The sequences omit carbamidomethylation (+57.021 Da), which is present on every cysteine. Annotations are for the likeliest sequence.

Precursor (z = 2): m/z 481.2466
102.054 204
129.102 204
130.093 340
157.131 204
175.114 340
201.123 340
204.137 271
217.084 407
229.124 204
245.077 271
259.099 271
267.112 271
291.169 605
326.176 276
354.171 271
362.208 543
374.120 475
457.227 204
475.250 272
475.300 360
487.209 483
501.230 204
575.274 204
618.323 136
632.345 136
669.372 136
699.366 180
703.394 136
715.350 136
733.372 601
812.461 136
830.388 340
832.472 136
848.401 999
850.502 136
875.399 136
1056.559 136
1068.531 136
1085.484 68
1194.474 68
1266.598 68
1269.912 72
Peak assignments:
* 204.137 = y2
* 291.169 = y3
* 362.208 = y4
* 475.300 = y5
* 733.372 = y7
* 848.401 = y8
* 229.124 = b2
* 487.209 = b4
* 830.388 = y8-H2O
* 201.123 = a2
Best candidate: LDEEIASGK
Confidence in the match: 0.99
Mods: none; Chemical formula: C40H68N10O17; Calculated monoisotopic mass: 960.4764 Da; Explained intensity: 43%; Backbone bonds with an ion: 6 of 8; Source protein: Dynein axonemal heavy chain 12 (DNAH12, G1SRT4); Organism: Oryctolagus cuniculus; Stretches of unproven order: G8-K9

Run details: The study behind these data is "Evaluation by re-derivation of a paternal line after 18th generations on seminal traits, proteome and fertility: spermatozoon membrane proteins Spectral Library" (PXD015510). The sample was obtained from Oryctolagus cuniculus cuniculus. Pooled sperm membrane protein extracts resolved by 1D SDS-PAGE, 5 gel slices in-gel trypsin digested; nanoLC C18 30-min gradient on TripleTOF 5600, data-dependent acquisition for SWATH spectral library. Experimental condition: strain: paternal line R; material: spermatozoa. Proteins were subjected to digestion with trypsin. The spectra were recorded on TripleTOF 5600.